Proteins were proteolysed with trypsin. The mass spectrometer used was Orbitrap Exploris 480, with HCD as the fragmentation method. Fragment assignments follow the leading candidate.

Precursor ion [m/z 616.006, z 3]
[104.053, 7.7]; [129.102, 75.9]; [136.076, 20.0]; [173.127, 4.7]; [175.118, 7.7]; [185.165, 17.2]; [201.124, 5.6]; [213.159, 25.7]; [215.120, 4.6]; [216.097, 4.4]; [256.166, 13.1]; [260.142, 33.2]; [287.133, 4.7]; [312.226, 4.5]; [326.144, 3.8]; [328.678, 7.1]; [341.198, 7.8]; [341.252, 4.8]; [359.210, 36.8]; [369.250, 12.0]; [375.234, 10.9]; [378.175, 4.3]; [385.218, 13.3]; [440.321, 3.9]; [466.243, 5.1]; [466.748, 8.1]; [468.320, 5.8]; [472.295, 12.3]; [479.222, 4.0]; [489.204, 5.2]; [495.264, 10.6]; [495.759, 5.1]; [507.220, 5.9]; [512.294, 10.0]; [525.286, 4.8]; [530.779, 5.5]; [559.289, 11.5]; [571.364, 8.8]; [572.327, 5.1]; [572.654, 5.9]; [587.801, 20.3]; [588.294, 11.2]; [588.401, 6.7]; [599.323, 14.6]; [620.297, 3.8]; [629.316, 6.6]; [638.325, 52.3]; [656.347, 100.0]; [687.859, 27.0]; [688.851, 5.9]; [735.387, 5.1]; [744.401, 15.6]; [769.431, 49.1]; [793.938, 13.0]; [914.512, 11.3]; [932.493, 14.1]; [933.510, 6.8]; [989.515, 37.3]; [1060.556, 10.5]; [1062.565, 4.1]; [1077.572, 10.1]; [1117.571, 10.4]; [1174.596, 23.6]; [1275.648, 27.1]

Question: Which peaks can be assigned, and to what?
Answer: 175.12 y1 +R, 375.23 y3 +TV, 512.29 y4 +H, 599.32 y5 +S, 656.35 y6 +G, 328.68 y6^2+, 769.43 y7 +I, 385.22 y7^2+, 932.49 y8 +Y, 466.75 y8^2+, 989.52 y9 +G, 495.26 y9^2+, 1060.56 y10 +A, 530.78 y10^2+, 1117.57 y11 +G, 559.29 y11^2+, 1174.60 y12 +G, 587.80 y12^2+, 1275.65 y13 +T, 638.33 y13^2+, 687.86 y14^2+ +V, 744.40 y15^2+ +L, 793.94 y16^2+ +V, 572.33 y17^3+ +K, 260.14 b2 +MK, 359.21 b3 +V, 472.30 b4 +L, 571.36 b5 +V, 914.51 b10, 1077.57 b11 +Y, 629.32 y13-H2O^2+, 735.39 y15-H2O^2+, 341.20 b3-H2O, 173.13 VT-CO internal, 185.17 VL-CO internal, 201.12 VT internal, 213.16 VL internal, 216.10 TGG internal, 287.13 TGGA internal, 312.23 VLV internal, 326.14 SHT internal, 341.25 KVL internal, 440.32 KVLV internal, 104.05 Imm-M, 136.08 Imm-Y

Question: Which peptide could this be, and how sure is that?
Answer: {"MKVLVTGGAGYIGSHTVR": "high, 99%"}